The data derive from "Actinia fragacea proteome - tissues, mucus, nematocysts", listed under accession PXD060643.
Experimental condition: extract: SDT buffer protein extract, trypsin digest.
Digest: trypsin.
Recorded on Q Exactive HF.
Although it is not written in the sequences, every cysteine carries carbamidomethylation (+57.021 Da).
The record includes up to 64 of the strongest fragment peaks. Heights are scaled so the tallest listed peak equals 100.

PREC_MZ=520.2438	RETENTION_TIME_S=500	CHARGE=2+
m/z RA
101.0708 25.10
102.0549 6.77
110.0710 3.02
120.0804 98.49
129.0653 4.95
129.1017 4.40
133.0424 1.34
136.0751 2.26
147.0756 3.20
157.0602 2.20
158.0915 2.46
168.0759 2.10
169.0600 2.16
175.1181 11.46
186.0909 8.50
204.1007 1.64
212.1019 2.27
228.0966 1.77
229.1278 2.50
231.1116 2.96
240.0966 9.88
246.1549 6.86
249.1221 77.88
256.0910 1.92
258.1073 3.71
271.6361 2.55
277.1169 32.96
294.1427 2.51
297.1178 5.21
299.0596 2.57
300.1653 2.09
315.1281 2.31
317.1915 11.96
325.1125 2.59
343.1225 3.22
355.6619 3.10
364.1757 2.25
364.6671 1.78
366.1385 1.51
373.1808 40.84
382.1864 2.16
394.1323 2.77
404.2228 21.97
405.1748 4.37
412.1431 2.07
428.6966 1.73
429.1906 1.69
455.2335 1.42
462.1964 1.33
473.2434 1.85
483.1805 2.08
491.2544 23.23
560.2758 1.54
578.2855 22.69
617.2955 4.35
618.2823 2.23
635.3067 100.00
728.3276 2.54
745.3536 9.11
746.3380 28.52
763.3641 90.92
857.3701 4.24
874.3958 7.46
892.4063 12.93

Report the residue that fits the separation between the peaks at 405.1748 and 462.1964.
The distance between the peaks is 57.0216, which fits the residue mass of glycine (G), 57.0215.

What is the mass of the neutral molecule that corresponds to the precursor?
The value is 1038.473 Da, the product of (m/z − 1.00728) and 2.

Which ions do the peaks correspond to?
175.1181 = y1 +R; 246.1549 = y2 +A; 317.1915 = y3 +A; 404.2228 = y4 +S; 491.2544 = y5 +S; 578.2855 = y6 +S; 635.3067 = y7 +G; 763.3641 = y8 +Q; 382.1864 = y8^2+; 892.4063 = y9 +E; 277.1169 = b2 +FE; 405.1748 = b3 +Q; 462.1964 = b4 +G; 158.0915 = y1-NH3; 229.1278 = y2-NH3; 300.1653 = y3-NH3; 473.2434 = y5-H2O; 560.2758 = y6-H2O; 617.2955 = y7-H2O; 618.2823 = y7-NH3; 745.3536 = y8-H2O; 746.3380 = y8-NH3; 373.1808 = y8-H2O^2+; 874.3958 = y9-H2O; 249.1221 = a2; 240.0966 = int. EQ-H2O; 258.1073 = int. EQ; 297.1178 = int. EQG-H2O; 315.1281 = int. EQG; 101.0708 = immonium Q; 102.0549 = immonium E; 120.0804 = immonium F

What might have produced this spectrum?
FEQGSSSAAR (0.99)

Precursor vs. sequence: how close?
Referenced to the computed m/z of 520.2438, the error is 0.0 ppm.

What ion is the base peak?
The signal at m/z 635.3067 is annotated y7: the last 7 residues (GSSSAAR), charge 1+.